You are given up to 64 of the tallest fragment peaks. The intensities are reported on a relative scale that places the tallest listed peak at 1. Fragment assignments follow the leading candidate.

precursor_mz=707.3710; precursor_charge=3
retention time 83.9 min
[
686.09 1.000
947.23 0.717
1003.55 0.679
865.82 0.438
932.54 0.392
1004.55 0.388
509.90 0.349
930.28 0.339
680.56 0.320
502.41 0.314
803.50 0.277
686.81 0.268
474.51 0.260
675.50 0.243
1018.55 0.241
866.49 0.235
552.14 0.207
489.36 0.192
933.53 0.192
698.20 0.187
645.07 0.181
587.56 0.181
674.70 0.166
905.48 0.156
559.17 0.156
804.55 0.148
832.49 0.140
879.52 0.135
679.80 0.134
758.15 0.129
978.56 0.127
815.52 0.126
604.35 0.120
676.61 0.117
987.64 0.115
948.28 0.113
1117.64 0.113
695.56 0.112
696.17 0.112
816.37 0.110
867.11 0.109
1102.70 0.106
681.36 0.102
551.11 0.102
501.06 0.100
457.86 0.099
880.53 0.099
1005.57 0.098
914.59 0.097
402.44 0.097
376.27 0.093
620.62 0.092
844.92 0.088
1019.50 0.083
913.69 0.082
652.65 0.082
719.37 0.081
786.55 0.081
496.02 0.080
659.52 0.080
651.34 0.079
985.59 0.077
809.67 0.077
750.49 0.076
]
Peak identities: y3 = 376.27, y4 = 489.36, y5 = 604.35, y6 = 675.50, y7 = 803.50, y7²⁺ = 402.44, y8 = 932.54, y9 = 1003.55, y9²⁺ = 502.41, y10 = 1102.70, y10²⁺ = 552.14, y11²⁺ = 587.56, y12²⁺ = 645.07, y14²⁺ = 758.15, y16²⁺ = 865.82, y17²⁺ = 930.28, b6 = 719.37, b7 = 832.49, b9 = 1018.55, b9²⁺ = 509.90, b10 = 1117.64, b12²⁺ = 659.52, y9-H2O = 985.59, y15²⁺ or b7-NH3 = 815.52, b17-H2O²⁺ or y8-H2O = 914.59, y6 isotope = 676.61, y7 isotope = 804.55, y8 isotope = 933.53, y9 isotope = 1004.55, b9 isotope = 1019.50
Sequences that fit:
1. M[Oxidation]NKTDLIN[Deamidated]AVAEQADLTKK (98%)
Modified residues: oxidation on M1 and deamidation on N8
Calculated mass: 2119.0831 Da
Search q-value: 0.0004
Precursor neutral mass: 2119.091 Da
Stretches of unproven order: M1-N2, T4-D5, T17-K19

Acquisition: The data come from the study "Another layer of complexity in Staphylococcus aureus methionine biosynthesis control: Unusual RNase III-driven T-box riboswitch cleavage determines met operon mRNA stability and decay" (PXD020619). organism=Staphylococcus aureus subsp. aureus str. Newman. Sample conditions: strain: Newman; material: cells; medium: chemically defined medium without methionine; treatment: methionine addition after methionine deprivation; dose: 10 mM methionine; time: 60 min after methionine addition; method: Orbitrap Elite, label-free. Proteins were digested with trypsin. The technique used to fragment the peptides was CID. Expect fragment mass errors of up to 0.5 m/z.